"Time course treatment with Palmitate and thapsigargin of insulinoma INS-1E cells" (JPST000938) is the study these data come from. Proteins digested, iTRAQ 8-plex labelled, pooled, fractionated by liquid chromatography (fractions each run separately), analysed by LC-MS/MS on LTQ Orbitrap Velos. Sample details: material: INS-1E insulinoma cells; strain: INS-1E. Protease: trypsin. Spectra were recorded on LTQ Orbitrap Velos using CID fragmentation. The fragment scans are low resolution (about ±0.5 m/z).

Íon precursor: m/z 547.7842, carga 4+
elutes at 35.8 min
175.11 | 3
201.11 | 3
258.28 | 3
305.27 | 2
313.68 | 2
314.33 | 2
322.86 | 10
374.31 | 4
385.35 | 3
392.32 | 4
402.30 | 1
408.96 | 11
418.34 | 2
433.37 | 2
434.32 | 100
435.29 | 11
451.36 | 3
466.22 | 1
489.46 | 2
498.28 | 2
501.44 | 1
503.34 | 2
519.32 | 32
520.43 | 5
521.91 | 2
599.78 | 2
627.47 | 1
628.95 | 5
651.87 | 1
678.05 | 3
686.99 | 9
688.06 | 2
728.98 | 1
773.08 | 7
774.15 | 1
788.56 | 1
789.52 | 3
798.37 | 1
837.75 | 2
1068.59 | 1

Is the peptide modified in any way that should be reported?
Yes, this peptide has an iTRAQ 8-plex tag on the N-terminus.

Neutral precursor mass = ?
2187.108 Da = 4 × (m/z − 1.00728).

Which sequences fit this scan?
- [+304.2054]-SPSPGRLEEDGDELARR | 0.99

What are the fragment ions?
175.11 y1, 258.28 y4(2+), 322.86 y5(2+), 408.96 y7(2+), 392.32 b1, 686.99 b10(2+), 773.08 b12(2+), 385.35 y3-17, 498.28 y4-17, 678.05 b10-18(2+)

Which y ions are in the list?
y1, y4, y5 and y7.

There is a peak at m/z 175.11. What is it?
m/z 175.11 is identified as y1, representing the last residue (R), charge 1+.

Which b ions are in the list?
b1, b10 and b12.